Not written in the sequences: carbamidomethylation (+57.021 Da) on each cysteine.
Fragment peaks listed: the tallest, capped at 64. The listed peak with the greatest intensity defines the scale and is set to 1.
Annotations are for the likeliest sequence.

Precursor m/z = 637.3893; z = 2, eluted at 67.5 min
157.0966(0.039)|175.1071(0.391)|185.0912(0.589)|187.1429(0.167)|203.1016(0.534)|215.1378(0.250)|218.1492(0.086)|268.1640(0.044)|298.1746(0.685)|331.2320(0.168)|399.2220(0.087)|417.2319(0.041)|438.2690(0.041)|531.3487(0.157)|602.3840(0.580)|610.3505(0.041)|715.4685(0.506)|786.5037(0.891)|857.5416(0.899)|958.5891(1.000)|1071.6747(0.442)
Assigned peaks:
602.3840: y6
715.4685: y7
786.5037: y8
857.5416: y9
958.5891: y10
1071.6747: y11
203.1016: b2
417.2319: b4
185.0912: b2-H2O
298.1746: b3-H2O
399.2220: b4-H2O
175.1071: a2
187.1429: internal TL-CO
215.1378: internal TL
Candidate: TTLTAAITKIAGL (almost certain, 99%)
Modifications: none
Formula: C57H104N14O18
Calculated mass: 1272.7653 Da
Precursor error: -1.0 ppm
Matched intensity: 92%
Bonds covered: 6 of 12
Neutral mass: 1272.764 Da

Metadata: Recorded for this sample: organism: Homo sapiens; material: dental calculus (ancient). Cleavage enzyme: trypsin. Measurements were performed with Q Exactive HF as the instrument.